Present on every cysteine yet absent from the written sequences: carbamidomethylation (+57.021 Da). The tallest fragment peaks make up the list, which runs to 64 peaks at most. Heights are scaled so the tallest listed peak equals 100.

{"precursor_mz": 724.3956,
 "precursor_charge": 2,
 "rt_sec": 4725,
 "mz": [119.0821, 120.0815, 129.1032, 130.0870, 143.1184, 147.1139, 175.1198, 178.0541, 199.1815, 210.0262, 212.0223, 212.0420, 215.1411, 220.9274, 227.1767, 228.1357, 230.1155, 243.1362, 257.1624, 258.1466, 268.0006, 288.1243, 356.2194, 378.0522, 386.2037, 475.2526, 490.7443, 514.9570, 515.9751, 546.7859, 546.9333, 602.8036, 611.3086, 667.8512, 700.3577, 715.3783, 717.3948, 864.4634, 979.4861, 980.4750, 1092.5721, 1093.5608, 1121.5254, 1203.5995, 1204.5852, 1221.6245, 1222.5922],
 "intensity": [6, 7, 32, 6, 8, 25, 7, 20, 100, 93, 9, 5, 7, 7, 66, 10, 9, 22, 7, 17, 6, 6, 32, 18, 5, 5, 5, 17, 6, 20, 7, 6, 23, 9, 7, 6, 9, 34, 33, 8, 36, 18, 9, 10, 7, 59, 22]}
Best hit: IIELDFNKAEQK (99%)
Mods: none
Molecular formula: C65H106N16O21
Precursor error: +3.3 ppm
Backbone bonds with an ion: 8 of 11
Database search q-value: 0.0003
Precursor neutral mass: 1446.777 Da
Peak labels:
120.0815  immonium F
129.1032  y1-H2O+
130.0870  y1-NH3+
147.1139  y1+
199.1815  a2+
215.1411  IE-CO internal
227.1767  b2+
243.1362  IE internal
257.1624  y2-H2O+
258.1466  y2-NH3+
356.2194  b3+
386.2037  y3-H2O+
475.2526  y4+
546.7859  y9++
602.8036  y10-NH3++
611.3086  y10++
667.8512  y11++
700.3577  y6-NH3+
715.3783  parent-H2O++
717.3948  y6+
864.4634  y7+
979.4861  y8+
1092.5721  y9+
1203.5995  y10-H2O+
1204.5852  y10-NH3+
1221.6245  y10+

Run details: Digestion of the proteins employed trypsin. Instrument | Q Exactive.